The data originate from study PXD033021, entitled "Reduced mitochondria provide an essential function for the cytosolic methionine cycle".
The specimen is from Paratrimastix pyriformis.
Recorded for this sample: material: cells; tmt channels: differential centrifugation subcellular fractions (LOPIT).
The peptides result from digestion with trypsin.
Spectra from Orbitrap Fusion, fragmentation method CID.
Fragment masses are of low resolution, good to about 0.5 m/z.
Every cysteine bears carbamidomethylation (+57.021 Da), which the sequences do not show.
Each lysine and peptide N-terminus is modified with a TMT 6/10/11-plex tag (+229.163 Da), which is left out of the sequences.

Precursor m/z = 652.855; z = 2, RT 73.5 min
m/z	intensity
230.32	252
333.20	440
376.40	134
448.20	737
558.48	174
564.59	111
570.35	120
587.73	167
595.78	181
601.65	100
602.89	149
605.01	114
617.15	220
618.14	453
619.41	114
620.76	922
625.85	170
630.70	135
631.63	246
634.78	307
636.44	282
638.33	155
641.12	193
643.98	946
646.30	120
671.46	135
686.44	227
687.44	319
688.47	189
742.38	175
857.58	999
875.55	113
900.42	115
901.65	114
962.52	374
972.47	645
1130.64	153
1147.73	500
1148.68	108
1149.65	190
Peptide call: LSQLADDSAR
P(correct): 0.99
Also possible: -
Mods: only the fixed ones; Chemical formula: C51[13C]4H94N15[15N]O20; Theoretical neutral mass: 1303.6935 Da; Intensity explained: 43%; Bond coverage: 8 of 9; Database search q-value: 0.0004; Species: Paratrimastix pyriformis; Neutral mass: 1303.695 Da; Residues the ladder does not order: S8-A9
Identified fragments: {"y3": 333.20, "y4": 448.20, "b3": 558.48, "parent-H2O++": 643.98, "b4": 671.46, "b5": 742.38, "b6": 857.58, "y8": 875.55, "y9": 962.52, "b7": 972.47, "b9": 1130.64}